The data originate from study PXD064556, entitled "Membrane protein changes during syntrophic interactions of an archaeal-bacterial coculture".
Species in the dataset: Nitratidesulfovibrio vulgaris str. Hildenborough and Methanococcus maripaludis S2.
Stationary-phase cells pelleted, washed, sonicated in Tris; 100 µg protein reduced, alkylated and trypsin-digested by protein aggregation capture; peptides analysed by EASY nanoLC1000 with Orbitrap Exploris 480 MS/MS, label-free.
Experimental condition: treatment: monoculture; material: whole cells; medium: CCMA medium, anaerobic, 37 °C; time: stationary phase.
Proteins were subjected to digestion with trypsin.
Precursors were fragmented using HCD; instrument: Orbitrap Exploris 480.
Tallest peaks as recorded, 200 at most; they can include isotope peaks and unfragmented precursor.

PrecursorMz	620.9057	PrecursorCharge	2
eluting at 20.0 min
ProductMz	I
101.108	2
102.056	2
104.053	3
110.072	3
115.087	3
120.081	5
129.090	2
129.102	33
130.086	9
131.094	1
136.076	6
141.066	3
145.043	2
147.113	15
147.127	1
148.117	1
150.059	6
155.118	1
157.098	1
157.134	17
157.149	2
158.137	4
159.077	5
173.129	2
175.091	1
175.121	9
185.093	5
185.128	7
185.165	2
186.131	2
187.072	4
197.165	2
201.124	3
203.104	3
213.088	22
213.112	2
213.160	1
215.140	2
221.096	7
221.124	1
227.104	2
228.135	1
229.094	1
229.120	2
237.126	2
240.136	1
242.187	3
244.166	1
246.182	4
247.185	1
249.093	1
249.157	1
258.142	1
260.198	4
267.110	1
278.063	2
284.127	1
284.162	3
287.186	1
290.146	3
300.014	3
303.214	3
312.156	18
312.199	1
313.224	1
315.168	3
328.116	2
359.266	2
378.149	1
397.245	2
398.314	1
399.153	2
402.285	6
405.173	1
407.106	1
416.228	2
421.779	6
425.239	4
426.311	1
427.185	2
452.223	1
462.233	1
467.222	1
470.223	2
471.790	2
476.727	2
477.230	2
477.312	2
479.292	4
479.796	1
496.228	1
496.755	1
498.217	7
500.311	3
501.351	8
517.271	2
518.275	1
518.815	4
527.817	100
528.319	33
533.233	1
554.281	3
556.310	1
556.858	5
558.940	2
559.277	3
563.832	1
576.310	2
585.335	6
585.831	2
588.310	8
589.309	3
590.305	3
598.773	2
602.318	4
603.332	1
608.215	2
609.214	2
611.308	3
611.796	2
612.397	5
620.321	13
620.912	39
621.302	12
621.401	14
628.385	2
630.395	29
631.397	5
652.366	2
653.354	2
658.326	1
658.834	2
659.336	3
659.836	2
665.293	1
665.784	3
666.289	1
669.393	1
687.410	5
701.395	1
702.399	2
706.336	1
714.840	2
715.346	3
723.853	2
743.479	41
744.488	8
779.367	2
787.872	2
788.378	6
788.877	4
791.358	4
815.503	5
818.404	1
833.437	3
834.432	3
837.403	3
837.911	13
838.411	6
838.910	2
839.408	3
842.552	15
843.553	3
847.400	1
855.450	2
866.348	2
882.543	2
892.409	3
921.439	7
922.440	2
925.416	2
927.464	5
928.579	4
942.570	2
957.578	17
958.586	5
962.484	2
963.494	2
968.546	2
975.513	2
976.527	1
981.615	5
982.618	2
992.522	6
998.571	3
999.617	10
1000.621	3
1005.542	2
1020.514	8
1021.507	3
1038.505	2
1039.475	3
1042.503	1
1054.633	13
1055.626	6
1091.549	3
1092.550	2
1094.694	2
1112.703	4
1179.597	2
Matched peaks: 101.108 = a1; 129.102 = y1-H2O; 130.086 = y1-NH3; 147.113 = y1; 148.117 = y1 iso1; 242.187 = b2; 260.198 = y2; 313.224 = b3; 359.266 = y3; 398.314 = a4; 426.311 = b4; 500.311 = y9^2+; 556.858 = y10^2+; 612.397 = p-NH3^2+; 669.393 = y6-H2O; 687.410 = y6; 815.503 = y7; 882.543 = b8; 928.579 = y8; 981.615 = b9; 982.618 = b9 iso1; 999.617 = y9; 1000.621 = y9 iso1; 1094.694 = b10; 1112.703 = y10
Leading candidate: KLALKVNDVLK, probability 90%
Formula: C57H105N15O15
Calculated mass: 1239.7915 Da
Error: +4.3 ppm
Bonds covered: 8 of 10
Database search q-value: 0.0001
Source protein: Phosphoribosylaminoimidazole-succinocarboxamide synthase (purC, Q6LZT3)
Protein's organism: Methanococcus maripaludis
Measured neutral mass: 1239.797 Da
Looks chimeric with: ADPDVIEVVKR, 2+, precursor 620.85. Ions: 175.121 = y1; 187.072 = b2; 284.127 = b3; 303.214 = y2; 399.153 = b4; 402.285 = y3; 498.217 = b5; 501.351 = y4; 611.308 = b6; 630.395 = y5; 743.479 = y6; 842.552 = y7; 957.578 = y8; 1054.633 = y9